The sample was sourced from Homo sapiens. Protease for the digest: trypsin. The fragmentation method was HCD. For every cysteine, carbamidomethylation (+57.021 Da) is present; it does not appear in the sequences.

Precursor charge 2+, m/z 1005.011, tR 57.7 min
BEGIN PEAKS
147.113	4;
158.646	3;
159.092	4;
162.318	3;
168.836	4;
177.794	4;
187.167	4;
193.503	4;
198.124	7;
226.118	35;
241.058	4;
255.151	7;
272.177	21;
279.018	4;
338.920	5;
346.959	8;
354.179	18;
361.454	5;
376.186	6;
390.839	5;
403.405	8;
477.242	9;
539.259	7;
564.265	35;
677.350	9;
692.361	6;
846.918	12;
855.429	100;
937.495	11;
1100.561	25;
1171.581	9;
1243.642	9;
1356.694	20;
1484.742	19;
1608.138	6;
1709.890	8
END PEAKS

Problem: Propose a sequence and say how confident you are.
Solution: WLPQQNAAYFLLSTNDK 99%

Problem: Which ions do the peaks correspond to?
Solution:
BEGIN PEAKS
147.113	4 y(1);
158.646	3 unassigned;
159.092	4 W immonium;
162.318	3 unassigned;
168.836	4 unassigned;
177.794	4 unassigned;
187.167	4 unassigned;
193.503	4 unassigned;
198.124	7 internal-PQ-CO;
226.118	35 internal-PQ;
241.058	4 unassigned;
255.151	7 unassigned;
272.177	21 a(2);
279.018	4 unassigned;
338.920	5 unassigned;
346.959	8 unassigned;
354.179	18 internal-PQQ;
361.454	5 unassigned;
376.186	6 y(3);
390.839	5 unassigned;
403.405	8 unassigned;
477.242	9 unassigned;
539.259	7 internal-PQQNA;
564.265	35 y(5);
677.350	9 y(6);
692.361	6 unassigned;
846.918	12 y(15)-NH3 2+;
855.429	100 y(15) 2+;
937.495	11 y(8);
1100.561	25 y(9);
1171.581	9 y(10);
1243.642	9 unassigned;
1356.694	20 y(12);
1484.742	19 y(13);
1608.138	6 unassigned;
1709.890	8 unassigned
END PEAKS